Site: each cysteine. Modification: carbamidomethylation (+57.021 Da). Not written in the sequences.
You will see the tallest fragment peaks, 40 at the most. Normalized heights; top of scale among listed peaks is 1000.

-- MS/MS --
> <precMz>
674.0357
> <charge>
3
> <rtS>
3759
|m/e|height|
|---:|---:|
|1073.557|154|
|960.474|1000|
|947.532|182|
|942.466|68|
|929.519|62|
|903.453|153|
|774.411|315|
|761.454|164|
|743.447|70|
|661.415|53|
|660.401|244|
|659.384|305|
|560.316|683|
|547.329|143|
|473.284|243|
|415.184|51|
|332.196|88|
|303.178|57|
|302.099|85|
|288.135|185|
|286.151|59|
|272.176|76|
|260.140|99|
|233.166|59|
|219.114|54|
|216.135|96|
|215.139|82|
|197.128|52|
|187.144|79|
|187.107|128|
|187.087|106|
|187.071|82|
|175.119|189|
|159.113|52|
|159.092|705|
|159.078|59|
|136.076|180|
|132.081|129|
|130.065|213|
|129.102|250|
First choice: SKFALITWIGEN[Deamidated]VSGLQR (0.99)
Formula: C92H146N24O27; Theoretical neutral mass: 2019.0789 Da; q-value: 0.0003; From protein: Coactosin-like protein (COTL1, Q14019); Protein positions: 74-91; Measured neutral mass: 2019.085 Da
Peak assignments: GE-CO internal (159.078), Imm-W (159.092), VS-CO internal (159.113), y1 (175.119), GE internal (187.071), VS internal (187.107), IT-CO internal (187.144), IT-H2O internal (197.128), IT internal (215.139), b2 (216.135), FA internal (219.114), TW-CO internal (260.140), y2-NH3 (286.151), TW internal (288.135), GEN[Deamidated] internal (302.099), y2 (303.178), FAL internal (332.196), IGEN[Deamidated] internal (415.184), y4 (473.284), b5 (547.329), y5 (560.316), y6 (659.384), b7-H2O (743.447), b7 (761.454), y7 (774.411), y8 (903.453), b8-H2O (929.519), y9-H2O (942.466), b8 (947.532), y9 (960.474), y10 (1073.557)

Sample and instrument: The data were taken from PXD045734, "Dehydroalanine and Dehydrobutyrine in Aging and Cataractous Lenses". Source organism: Homo sapiens. The sample: material: lens fiber cells; extract: urea-insoluble fraction; lens region: outer nucleus. Digestion was done with trypsin. Recorded with HCD fragmentation (instrument: Q Exactive).